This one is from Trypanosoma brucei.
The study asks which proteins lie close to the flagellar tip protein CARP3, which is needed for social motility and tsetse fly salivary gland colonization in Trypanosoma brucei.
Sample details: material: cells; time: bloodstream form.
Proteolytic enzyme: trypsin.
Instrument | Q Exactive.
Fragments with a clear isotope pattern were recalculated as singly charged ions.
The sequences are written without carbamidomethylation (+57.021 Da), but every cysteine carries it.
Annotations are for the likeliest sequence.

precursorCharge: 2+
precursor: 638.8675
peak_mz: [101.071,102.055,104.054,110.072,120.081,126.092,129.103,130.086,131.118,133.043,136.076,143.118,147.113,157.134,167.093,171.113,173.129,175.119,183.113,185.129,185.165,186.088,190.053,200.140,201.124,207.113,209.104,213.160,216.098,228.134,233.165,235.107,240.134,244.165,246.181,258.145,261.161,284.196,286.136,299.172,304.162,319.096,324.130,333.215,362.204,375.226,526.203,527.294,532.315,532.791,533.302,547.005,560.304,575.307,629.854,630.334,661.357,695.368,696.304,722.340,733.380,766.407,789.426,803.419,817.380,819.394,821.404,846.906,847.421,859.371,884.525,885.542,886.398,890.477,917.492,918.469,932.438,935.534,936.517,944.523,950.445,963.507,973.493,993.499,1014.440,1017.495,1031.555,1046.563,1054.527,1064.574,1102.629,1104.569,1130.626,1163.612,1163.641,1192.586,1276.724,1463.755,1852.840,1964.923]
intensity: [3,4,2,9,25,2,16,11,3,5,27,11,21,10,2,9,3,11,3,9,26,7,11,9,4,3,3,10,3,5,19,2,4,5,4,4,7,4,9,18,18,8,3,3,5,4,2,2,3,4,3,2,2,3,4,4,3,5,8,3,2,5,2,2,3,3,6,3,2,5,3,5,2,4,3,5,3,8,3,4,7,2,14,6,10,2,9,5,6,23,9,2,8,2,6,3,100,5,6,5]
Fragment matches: 147.113 y1, 246.181 y2, 333.215 y3, 935.534 y8, 1064.574 y9, 532.791 y9²⁺, 1163.641 y10, 213.160 b2, 944.523 b8, 1031.555 b9, 1130.626 b10, 129.103 y1-H2O, 130.086 y1-NH3, 1046.563 y9-H2O, 185.165 a2, 1102.629 a10, 1276.724 p, 102.055 Imm-E, 120.081 Imm-F
Peptide candidates: {"LVEGFRLESVK": 0.99}
Modified residues: none
Formula: C58H97N15O17
Error: +1.4 ppm
Matched intensity: 40%
Bonds covered: 6 of 10
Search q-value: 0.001
Precursor neutral mass: 1275.720 Da
Order not shown by the fragments: G4-E8